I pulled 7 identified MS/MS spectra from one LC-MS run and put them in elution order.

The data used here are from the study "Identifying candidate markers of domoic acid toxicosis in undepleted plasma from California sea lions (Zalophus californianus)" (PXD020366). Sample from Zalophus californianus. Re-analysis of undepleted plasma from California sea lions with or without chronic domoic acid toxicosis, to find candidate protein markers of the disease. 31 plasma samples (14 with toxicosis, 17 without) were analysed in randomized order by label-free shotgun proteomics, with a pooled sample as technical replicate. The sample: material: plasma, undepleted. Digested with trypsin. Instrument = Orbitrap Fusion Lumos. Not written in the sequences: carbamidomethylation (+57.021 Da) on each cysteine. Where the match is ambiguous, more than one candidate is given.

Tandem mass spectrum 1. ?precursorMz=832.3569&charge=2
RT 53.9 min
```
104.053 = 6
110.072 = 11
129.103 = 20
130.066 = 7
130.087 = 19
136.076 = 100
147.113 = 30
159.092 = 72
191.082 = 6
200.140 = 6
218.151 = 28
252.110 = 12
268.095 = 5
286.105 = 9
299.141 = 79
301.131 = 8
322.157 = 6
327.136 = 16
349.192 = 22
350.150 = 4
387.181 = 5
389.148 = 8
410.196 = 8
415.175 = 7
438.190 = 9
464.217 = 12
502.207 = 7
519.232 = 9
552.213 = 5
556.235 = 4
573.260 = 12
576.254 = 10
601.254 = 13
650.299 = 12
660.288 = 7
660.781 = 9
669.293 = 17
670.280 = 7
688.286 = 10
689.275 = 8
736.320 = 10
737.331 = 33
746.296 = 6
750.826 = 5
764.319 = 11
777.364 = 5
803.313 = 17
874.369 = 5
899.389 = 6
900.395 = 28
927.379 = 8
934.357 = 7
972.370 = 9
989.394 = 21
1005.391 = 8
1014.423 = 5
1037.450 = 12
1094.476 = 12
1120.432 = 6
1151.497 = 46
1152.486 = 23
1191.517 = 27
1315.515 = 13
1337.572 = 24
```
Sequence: YYWGGHYSWDMAK [0.99]
Modifications: none; Mass error: +4.0 ppm; Matched intensity: 76%
What each peak is:
m/z 147.113: y1
m/z 218.151: y2
m/z 349.192: y3
m/z 464.217: y4
m/z 650.299: y5
m/z 737.331: y6
m/z 900.395: y7
m/z 1037.450: y8
m/z 519.232: y8²⁺
m/z 1094.476: y9
m/z 1151.497: y10
m/z 576.254: y10²⁺
m/z 1337.572: y11
m/z 669.293: y11²⁺
m/z 750.826: y12²⁺
m/z 327.136: b2
m/z 764.319: b6
m/z 927.379: b7
m/z 1014.423: b8
m/z 1315.515: b10
m/z 129.103: y1-H2O
m/z 130.087: y1-NH3
m/z 200.140: y2-H2O
m/z 660.288: y11-H2O²⁺
m/z 660.781: y11-NH3²⁺
m/z 299.141: a2
m/z 736.320: a6
m/z 899.389: a7
m/z 252.110: int GGH
m/z 301.131: int HY
m/z 322.157: int YW-CO
m/z 350.150: int YW
m/z 389.148: int SWD
m/z 415.175: int GGHY
m/z 438.190: int WGGH
m/z 552.213: int YSWD
m/z 104.053: immonium M
m/z 110.072: immonium H
m/z 136.076: immonium Y
m/z 159.092: immonium W

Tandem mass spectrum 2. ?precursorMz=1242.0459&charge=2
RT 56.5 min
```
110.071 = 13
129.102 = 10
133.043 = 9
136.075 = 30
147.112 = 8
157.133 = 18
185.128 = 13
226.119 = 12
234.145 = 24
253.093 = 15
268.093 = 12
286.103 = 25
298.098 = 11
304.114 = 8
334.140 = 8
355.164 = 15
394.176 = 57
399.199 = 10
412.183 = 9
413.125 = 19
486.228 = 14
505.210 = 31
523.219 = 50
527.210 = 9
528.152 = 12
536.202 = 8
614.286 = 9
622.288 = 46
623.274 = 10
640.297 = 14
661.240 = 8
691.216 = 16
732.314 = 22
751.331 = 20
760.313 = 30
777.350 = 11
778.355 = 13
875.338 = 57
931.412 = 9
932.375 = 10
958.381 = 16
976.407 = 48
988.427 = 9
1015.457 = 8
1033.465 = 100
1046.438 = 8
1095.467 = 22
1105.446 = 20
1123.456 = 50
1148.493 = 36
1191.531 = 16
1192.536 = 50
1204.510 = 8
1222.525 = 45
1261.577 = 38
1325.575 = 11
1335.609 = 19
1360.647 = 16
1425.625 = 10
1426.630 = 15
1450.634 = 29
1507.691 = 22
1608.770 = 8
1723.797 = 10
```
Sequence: AIYDCHDTFVLDGPQEVECSK [0.99]
Modifications: only the fixed ones; Mass error: -0.3 ppm; Matched intensity: 72%
What each peak is:
m/z 147.112: y1
m/z 234.145: y2
m/z 394.176: y3
m/z 523.219: y4
m/z 622.288: y5
m/z 751.331: y6
m/z 1033.465: y9
m/z 1148.493: y10
m/z 1261.577: y11
m/z 1360.647: y12
m/z 1608.770: y14
m/z 1723.797: y15
m/z 185.128: b2
m/z 760.313: b6
m/z 875.338: b7
m/z 1123.456: b9
m/z 1222.525: b10
m/z 1335.609: b11
m/z 1450.634: b12
m/z 931.412: b16²⁺
m/z 129.102: y1-H2O
m/z 505.210: y4-H2O
m/z 1015.457: y9-H2O
m/z 958.381: b8-H2O
m/z 1105.446: b9-H2O
m/z 1204.510: b10-H2O
m/z 157.133: a2
m/z 732.314: a6
m/z 1095.467: a9
m/z 226.119: int PQ
m/z 253.093: int HD
m/z 298.098: int CH
m/z 355.164: int PQE
m/z 412.183: int GPQE
m/z 413.125: int DCH
m/z 528.152: int DCHD
m/z 110.071: immonium H
m/z 133.043: immonium C(cam)
m/z 136.075: immonium Y

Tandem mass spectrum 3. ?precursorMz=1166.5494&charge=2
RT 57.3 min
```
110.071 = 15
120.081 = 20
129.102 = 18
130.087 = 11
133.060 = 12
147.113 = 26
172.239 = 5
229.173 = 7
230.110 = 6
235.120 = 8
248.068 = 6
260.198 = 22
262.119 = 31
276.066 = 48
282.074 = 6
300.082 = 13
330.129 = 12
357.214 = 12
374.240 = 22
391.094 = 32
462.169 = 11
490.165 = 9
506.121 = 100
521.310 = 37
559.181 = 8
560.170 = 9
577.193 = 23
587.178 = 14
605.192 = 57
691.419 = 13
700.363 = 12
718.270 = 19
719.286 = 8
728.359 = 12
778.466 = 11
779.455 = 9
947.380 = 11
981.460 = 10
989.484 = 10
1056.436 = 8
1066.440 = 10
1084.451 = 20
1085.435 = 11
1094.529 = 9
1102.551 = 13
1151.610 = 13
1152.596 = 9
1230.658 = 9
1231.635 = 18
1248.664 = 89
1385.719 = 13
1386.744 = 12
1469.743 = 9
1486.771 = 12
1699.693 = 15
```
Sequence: DCDDVLQTHPSGTQSGIFNIK [0.99]
Modifications: only the fixed ones; Mass error: +1.8 ppm; Matched intensity: 75%
What each peak is:
m/z 147.113: y1
m/z 260.198: y2
m/z 374.240: y3
m/z 521.310: y4
m/z 691.419: y6
m/z 1151.610: y11
m/z 1248.664: y12
m/z 1385.719: y13
m/z 1486.771: y14
m/z 276.066: b2
m/z 391.094: b3
m/z 506.121: b4
m/z 605.192: b5
m/z 718.270: b6
m/z 947.380: b8
m/z 129.102: y1-H2O
m/z 130.087: y1-NH3
m/z 357.214: y3-NH3
m/z 1230.658: y12-H2O
m/z 1231.635: y12-NH3
m/z 1469.743: y14-NH3
m/z 587.178: b5-H2O
m/z 1066.440: b9-H2O
m/z 248.068: a2
m/z 577.193: a5
m/z 235.120: int HP
m/z 262.119: int FN
m/z 330.129: int DDV
m/z 490.165: int CDDV
m/z 110.071: immonium H
m/z 120.081: immonium F

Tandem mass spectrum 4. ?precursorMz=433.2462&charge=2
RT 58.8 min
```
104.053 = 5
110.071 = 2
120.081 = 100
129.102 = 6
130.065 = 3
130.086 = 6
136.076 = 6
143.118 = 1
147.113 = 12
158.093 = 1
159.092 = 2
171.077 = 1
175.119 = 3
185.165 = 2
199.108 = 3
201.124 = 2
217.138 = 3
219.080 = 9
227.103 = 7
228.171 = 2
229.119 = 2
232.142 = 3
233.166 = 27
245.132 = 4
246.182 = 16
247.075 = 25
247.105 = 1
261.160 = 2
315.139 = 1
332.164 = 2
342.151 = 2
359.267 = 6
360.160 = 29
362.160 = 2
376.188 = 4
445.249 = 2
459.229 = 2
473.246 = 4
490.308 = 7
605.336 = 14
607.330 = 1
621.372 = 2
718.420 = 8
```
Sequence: FLDMLVK [0.99]
Modifications: none; Mass error: -0.1 ppm; Matched intensity: 86%
What each peak is:
m/z 147.113: y1
m/z 246.182: y2
m/z 359.267: y3
m/z 490.308: y4
m/z 605.336: y5
m/z 718.420: y6
m/z 261.160: b2
m/z 376.188: b3
m/z 129.102: y1-H2O
m/z 130.086: y1-NH3
m/z 228.171: y2-H2O
m/z 233.166: a2
m/z 201.124: int LD-CO
m/z 217.138: int ML-CO
m/z 219.080: int DM-CO
m/z 229.119: int LD
m/z 245.132: int ML
m/z 247.075: int DM
m/z 360.160: int LDM
m/z 459.229: int DMLV
m/z 473.246: int LDML
m/z 104.053: immonium M
m/z 120.081: immonium F

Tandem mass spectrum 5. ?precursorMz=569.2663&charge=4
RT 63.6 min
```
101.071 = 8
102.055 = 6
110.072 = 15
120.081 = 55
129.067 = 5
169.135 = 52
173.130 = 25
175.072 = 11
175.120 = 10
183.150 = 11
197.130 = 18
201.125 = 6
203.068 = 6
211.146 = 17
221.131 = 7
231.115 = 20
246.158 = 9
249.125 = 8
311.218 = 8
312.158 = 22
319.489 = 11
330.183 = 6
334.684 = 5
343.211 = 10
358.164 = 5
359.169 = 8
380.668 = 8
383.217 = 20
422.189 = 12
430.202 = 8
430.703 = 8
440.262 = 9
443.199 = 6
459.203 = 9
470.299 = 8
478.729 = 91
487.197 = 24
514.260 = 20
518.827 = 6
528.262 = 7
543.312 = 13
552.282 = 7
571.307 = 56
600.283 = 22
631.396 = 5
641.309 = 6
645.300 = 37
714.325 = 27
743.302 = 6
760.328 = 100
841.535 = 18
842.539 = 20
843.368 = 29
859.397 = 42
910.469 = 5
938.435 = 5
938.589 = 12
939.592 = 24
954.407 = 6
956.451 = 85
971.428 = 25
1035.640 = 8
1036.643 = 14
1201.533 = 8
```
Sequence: DSFHLNEQFTVPVDMMHAR [0.99]
Modifications: none; Mass error: +0.1 ppm; Matched intensity: 76%
What each peak is:
m/z 175.120: y1
m/z 246.158: y2
m/z 383.217: y3
m/z 514.260: y4
m/z 645.300: y5
m/z 760.328: y6
m/z 380.668: y6²⁺
m/z 859.397: y7
m/z 430.202: y7²⁺
m/z 956.451: y8
m/z 478.729: y8²⁺
m/z 319.489: y8³⁺
m/z 528.262: y9²⁺
m/z 203.068: b2
m/z 487.197: b4
m/z 600.283: b5
m/z 714.325: b6
m/z 843.368: b7
m/z 422.189: b7²⁺
m/z 971.428: b8
m/z 743.302: y6-NH3
m/z 938.435: y8-H2O
m/z 954.407: b8-NH3
m/z 1201.533: b10-H2O
m/z 175.072: a2
m/z 459.203: a4
m/z 169.135: int VP-CO
m/z 173.130: int TV-CO
m/z 197.130: int VP
m/z 201.125: int TV
m/z 221.131: int FT-CO
m/z 231.115: int FT-H2O
m/z 249.125: int FT
m/z 312.158: int PVD
m/z 443.199: int PVDM
m/z 101.071: immonium Q
m/z 102.055: immonium E
m/z 110.072: immonium H
m/z 120.081: immonium F
m/z 430.703: y7²⁺ 13C

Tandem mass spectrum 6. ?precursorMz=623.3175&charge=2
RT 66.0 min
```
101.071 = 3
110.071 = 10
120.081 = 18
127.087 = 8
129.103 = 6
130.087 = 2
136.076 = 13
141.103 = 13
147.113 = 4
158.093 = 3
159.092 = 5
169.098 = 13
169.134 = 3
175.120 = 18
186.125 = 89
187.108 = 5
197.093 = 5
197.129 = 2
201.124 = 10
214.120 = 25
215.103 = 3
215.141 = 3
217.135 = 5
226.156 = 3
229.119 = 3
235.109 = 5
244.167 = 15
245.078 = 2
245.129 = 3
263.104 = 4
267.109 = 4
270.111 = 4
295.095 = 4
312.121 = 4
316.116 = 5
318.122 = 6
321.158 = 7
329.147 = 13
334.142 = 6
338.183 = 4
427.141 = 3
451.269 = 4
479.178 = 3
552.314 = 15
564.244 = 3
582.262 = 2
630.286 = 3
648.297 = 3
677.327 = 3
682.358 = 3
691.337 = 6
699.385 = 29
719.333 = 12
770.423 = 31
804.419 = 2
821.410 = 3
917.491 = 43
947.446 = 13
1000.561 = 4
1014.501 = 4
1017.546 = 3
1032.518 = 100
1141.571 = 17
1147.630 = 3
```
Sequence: NVDFAFTLYR [0.99]
Modifications: none; Mass error: +1.2 ppm; Matched intensity: 68%
What each peak is:
m/z 175.120: y1
m/z 338.183: y2
m/z 451.269: y3
m/z 552.314: y4
m/z 699.385: y5
m/z 770.423: y6
m/z 917.491: y7
m/z 1032.518: y8
m/z 214.120: b2
m/z 329.147: b3
m/z 158.093: y1-NH3
m/z 321.158: y2-NH3
m/z 682.358: y5-NH3
m/z 1014.501: y8-H2O
m/z 197.093: b2-NH3
m/z 312.121: b3-NH3
m/z 186.125: a2
m/z 187.108: int VD-CO
m/z 197.129: int TL-H2O
m/z 215.103: int VD
m/z 215.141: int TL
m/z 235.109: int DF-CO
m/z 263.104: int DF
m/z 334.142: int DFA
m/z 120.081: immonium F
m/z 136.076: immonium Y

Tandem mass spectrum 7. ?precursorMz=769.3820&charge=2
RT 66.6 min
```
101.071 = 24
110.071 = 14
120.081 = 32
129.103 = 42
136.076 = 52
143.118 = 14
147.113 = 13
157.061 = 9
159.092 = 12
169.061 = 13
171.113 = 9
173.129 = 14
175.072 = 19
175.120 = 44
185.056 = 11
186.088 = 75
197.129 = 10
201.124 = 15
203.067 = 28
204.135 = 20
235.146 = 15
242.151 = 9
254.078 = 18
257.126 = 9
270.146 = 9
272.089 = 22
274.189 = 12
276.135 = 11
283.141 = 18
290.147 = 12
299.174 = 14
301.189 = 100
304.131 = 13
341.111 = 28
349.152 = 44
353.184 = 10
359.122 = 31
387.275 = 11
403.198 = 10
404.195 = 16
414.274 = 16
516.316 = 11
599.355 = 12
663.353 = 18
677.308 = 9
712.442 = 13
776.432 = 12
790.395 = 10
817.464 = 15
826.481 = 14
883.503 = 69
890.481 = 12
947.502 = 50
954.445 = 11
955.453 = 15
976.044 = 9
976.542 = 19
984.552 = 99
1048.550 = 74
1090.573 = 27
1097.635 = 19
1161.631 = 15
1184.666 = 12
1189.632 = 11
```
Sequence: DSSSLTGNIM[Oxidation]ELVR [0.99]
Modifications: oxidation on M10; Mass error: +2.6 ppm; Matched intensity: 42%
What each peak is:
m/z 175.120: y1
m/z 274.189: y2
m/z 387.275: y3
m/z 516.316: y4
m/z 663.353: y5
m/z 776.432: y6
m/z 890.481: y7
m/z 947.502: y8
m/z 1048.550: y9
m/z 1161.631: y10
m/z 203.067: b2
m/z 599.355: y5-CH4SO
m/z 712.442: y6-CH4SO
m/z 826.481: y7-CH4SO
m/z 883.503: y8-CH4SO
m/z 984.552: y9-CH4SO
m/z 1097.635: y10-CH4SO
m/z 1184.666: y11-CH4SO
m/z 185.056: b2-H2O
m/z 272.089: b3-H2O
m/z 359.122: b4-H2O
m/z 175.072: a2